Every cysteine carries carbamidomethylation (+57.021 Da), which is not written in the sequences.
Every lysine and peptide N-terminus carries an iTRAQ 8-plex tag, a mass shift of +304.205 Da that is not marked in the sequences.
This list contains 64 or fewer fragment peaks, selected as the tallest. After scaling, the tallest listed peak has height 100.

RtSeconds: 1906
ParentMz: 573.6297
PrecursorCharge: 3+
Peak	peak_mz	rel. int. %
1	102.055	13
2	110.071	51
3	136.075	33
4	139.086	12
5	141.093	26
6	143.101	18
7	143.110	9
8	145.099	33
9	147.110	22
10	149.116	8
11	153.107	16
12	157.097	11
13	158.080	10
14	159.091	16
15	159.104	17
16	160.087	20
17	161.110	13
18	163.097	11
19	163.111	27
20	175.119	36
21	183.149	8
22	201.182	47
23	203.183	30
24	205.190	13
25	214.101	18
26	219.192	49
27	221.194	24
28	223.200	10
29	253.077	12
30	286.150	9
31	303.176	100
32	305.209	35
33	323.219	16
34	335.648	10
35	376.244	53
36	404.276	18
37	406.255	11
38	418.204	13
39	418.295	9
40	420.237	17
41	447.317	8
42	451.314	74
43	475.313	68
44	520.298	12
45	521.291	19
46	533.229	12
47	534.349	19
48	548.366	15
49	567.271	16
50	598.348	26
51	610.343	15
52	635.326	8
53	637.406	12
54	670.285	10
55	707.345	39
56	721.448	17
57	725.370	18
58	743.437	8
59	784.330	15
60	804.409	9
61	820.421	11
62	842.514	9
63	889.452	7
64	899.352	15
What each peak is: 175.119 is y1 +R, 303.176 is y2 +Q, 418.204 is y3 +N[+0.9840], 533.229 is y4 +D, 670.285 is y5 +H, 335.648 is y5 2+, 784.330 is y6 +N, 899.352 is y7 +D, 376.244 is b1 +A, 475.313 is b2 +V, 721.448 is b4 +VF, 286.150 is y2-NH3, 447.317 is a2, 110.071 is imm H, 305.209 is tag ion
Suggested sequence: AVVFVDNHDN[+0.9840]QR (0.99)
Chemical formula: C67[13C]7H115N22[15N]O24; Monoisotopic mass: 1717.8691 Da; Intensity explained: 33%; Bond coverage: 10 of 11; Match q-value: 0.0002; Neutral mass: 1717.867 Da; Residues the ladder does not order: V3-F4

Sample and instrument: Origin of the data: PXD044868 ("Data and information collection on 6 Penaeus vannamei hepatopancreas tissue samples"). The biological material was derived from Penaeus vannamei. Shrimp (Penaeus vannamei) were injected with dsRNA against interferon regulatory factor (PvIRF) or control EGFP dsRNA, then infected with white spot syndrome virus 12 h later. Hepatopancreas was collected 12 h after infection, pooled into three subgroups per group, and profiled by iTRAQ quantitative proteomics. Sample details: material: hepatopancreas; treatment: white spot syndrome virus infection; time: 12 h post infection. Protease: trypsin. Run on Q Exactive HF.